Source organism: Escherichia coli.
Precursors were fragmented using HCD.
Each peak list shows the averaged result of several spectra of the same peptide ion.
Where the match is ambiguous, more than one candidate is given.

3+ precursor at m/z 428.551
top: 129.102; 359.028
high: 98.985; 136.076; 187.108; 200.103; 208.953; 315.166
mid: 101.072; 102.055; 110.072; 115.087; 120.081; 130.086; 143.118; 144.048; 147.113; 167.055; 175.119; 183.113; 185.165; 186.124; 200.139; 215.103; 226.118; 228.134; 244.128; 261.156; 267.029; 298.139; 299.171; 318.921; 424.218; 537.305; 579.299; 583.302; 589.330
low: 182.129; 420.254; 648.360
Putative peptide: QVYGNANLYNK, probability 0.99
Modified residues: none | Theoretical neutral mass: 1282.6306 Da | Protein's organism: Escherichia coli | Order not fixed by the main ion series: Q1-V2, Y3-N7
Annotation:
a1	101.072
y1-H2O	129.102
y1-NH3	130.086
immonium Y	136.076
y1	147.113
a2	200.139
b2	228.134
y2-NH3	244.128
y2	261.156
int(ANL)	299.171
y3	424.218
y4	537.305